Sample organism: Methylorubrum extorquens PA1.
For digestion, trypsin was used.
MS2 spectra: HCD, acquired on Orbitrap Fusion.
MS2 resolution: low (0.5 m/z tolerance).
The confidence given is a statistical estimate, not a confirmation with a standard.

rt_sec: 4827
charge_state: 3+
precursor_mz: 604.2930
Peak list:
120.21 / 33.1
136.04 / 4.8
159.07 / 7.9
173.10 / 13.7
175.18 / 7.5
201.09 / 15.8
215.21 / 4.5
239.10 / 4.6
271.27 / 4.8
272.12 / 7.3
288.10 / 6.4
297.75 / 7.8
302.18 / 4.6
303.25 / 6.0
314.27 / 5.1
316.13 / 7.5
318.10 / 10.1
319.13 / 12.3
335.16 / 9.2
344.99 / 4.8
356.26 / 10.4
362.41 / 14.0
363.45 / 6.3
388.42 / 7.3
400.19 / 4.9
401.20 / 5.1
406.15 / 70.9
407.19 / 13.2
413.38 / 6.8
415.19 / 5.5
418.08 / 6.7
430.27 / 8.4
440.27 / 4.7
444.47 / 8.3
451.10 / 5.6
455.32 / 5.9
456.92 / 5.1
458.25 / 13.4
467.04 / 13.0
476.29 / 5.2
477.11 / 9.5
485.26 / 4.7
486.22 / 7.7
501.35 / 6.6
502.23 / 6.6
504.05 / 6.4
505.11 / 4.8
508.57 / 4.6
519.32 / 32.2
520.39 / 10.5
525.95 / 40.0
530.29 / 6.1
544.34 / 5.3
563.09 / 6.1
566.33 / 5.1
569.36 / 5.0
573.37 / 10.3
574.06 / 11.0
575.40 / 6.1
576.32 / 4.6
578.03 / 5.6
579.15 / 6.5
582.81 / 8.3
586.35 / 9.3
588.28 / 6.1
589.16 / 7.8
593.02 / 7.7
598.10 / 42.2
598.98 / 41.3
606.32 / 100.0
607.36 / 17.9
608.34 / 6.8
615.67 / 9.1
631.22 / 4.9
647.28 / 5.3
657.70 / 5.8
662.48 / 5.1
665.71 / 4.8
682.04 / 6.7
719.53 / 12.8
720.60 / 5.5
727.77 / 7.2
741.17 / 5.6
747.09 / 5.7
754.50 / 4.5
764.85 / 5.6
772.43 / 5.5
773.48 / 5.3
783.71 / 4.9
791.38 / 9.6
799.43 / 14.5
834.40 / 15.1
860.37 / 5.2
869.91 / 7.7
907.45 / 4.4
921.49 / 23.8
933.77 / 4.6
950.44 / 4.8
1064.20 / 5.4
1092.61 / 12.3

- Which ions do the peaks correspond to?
  y1 at 175.18 | y2 at 335.16 | y3 at 406.15 | y4 at 519.32 | y5 at 606.32 | y6 at 719.53 | y7 at 834.40 | y8 at 921.49 | b2 at 159.07 | b5 at 476.29 | b8 at 791.38 | b11 at 1092.61 | y2-NH3 at 318.10 | b5-H2O at 458.25 | F immonium at 120.21 | y3 iso1 at 407.19 | y4 iso1 at 520.39 | y5 iso1 at 607.36 | y6 iso1 at 720.60

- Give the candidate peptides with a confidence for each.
  GTFGLAEDVSDISLAC[Carbamidomethyl]R (confidence 99%)